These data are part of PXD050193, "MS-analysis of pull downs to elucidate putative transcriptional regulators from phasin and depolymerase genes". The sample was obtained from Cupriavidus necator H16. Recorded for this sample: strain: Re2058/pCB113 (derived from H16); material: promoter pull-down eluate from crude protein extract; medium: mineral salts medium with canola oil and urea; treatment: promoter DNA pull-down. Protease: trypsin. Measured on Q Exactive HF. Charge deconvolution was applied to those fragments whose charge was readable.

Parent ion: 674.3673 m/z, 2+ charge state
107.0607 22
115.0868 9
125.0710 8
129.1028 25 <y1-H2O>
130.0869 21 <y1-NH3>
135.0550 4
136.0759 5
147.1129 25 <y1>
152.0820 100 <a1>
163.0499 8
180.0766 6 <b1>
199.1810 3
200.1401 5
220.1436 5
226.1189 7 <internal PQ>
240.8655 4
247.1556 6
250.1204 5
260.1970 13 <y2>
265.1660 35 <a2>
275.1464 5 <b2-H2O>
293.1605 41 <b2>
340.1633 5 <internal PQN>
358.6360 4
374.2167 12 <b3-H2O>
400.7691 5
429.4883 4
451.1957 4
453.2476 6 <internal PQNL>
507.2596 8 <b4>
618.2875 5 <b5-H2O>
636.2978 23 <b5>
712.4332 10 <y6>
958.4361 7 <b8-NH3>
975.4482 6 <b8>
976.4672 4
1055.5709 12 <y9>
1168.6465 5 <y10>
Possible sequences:
- [+42.0106]-HLVDEPQNLIK, medium, 75%
Neutral mass: 1346.720 Da